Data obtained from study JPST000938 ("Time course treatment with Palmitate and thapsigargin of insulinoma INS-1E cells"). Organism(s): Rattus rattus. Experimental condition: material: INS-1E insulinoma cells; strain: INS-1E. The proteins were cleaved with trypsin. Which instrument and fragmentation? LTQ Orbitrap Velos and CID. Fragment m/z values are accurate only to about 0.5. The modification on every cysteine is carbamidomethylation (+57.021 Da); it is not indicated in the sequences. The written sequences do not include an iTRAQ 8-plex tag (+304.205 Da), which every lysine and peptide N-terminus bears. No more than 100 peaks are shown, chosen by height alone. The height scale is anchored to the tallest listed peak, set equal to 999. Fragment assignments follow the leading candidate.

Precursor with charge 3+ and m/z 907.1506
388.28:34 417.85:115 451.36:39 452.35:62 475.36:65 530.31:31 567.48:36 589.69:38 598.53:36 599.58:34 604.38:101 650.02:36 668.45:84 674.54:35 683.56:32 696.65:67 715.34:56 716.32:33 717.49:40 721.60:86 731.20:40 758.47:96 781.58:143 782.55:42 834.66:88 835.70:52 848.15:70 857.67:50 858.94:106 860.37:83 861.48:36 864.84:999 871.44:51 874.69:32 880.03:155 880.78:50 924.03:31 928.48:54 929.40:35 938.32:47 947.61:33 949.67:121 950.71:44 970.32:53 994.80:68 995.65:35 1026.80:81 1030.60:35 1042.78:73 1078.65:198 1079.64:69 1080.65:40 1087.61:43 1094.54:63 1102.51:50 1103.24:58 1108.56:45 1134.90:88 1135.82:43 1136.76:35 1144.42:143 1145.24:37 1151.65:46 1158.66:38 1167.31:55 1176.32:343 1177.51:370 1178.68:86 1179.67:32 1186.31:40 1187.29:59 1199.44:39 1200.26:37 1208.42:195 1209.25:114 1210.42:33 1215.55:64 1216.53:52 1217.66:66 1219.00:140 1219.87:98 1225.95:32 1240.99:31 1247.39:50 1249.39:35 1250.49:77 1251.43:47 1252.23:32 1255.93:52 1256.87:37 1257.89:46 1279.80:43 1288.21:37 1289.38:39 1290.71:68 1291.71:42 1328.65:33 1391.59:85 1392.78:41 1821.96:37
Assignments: y3 (721.60); y4 (834.66); y4^2+ (417.85); y5 (949.67); y6 (1078.65); y7 (1177.51); y8 (1290.71); y9^2+ (696.65); y14^2+ (970.32); y15^2+ (1026.80); y17^2+ (1134.90); b1 (452.35); b3 (668.45); b5 (928.48); b7 (1158.66); b8 (1215.55); b9 (1328.65); b4 or y11^2+ (781.58); y4 isotope (835.70); b5 isotope (929.40); y5 isotope (950.71); y6 isotope (1079.64); y7 isotope (1178.68); b8 isotope (1216.53); y8 isotope (1291.71)
Proposed peptides:
#1 M[Oxidation]TDIM[Oxidation]TEGITIVEDINKR: 99%
Mods: oxidation on M1 and oxidation on M5
Elemental formula: C101[13C]14H199N29[15N]2O39S2
Calculated mass: 2718.4393 Da
Precursor mass error: -3.4 ppm
Intensity explained: 29%
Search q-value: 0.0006
Protein match: Syntaxin-binding protein 1 (Stxbp1, P61765)
Residues: 47-64
Observed mass: 2718.430 Da